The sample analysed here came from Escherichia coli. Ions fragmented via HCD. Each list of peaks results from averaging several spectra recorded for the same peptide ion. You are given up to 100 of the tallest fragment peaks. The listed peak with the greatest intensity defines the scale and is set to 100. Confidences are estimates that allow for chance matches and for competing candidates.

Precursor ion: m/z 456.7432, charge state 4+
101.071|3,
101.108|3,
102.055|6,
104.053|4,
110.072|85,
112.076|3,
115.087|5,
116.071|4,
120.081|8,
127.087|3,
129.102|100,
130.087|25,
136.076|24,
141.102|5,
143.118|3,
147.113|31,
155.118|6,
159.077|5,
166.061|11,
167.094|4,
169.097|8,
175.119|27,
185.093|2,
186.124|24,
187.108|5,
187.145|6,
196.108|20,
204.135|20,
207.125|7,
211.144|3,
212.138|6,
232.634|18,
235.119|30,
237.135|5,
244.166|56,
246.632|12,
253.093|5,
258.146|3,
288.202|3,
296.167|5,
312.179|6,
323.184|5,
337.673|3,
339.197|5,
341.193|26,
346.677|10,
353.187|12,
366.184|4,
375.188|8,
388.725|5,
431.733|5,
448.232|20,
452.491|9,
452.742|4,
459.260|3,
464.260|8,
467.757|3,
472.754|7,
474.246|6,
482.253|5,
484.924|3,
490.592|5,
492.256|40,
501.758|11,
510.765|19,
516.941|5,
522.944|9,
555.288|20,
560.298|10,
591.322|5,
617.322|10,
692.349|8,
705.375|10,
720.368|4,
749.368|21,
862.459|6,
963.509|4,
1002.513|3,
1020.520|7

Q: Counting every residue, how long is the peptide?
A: Peptide length = 17 residues.

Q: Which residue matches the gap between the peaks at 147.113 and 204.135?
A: Observed difference: 57.022. Matching residue: glycine (G). Residue mass: 57.021.

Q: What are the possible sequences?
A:
1. [Formyl]-TKPHVNVGTIGHVDHGK | 85%
2. TK[Formyl]PHVNVGTIGHVDHGK | 10%
3. T[Formyl]KPHVNVGTIGHVDHGK | 5%
Same sequence; the site is what is uncertain.

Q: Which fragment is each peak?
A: K immonium = 101.11, a1 = 102.06, H immonium = 110.07, y1-H2O = 129.10, y1-NH3 = 130.09, y1 = 147.11, internal GT = 159.08, b3-H2O++ = 169.10, y2-H2O = 186.12, y2-NH3 = 187.11, y2 = 204.14, internal PH-CO = 207.13, internal PH = 235.12, internal HV = 237.14, b4++ = 246.63, internal DH = 253.09, b2 = 258.15, b5++ = 296.17, y3-H2O = 323.18, y6-H2O++ = 337.67, y3 = 341.19, y6++ = 346.68, b6++ = 353.19, y7-H2O++ = 366.18, y7++ = 375.19, y8++ = 431.73, internal PHVN = 448.23, parent-NH3++++ = 452.49, parent-NH3++++ 13C = 452.74, a4 = 464.26, b9-H2O++ = 472.75, b4-H2O = 474.25, y9++ = 482.25, y14+++ = 490.59, b4 = 492.26, y10-H2O++ = 501.76, y10++ = 510.77, y15+++ = 522.94, y5 = 555.29, y11++ = 560.30, b5 = 591.32, y12++ = 617.32, y6 = 692.35, b6 = 705.38, y7 = 749.37, y8 = 862.46, y9 = 963.51, y10-H2O = 1002.51, y10 = 1020.52

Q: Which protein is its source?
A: Elongation factor Tu 2 (tufB, P0CE48), residues 9 to 25; number of other genes with the same peptide: 1.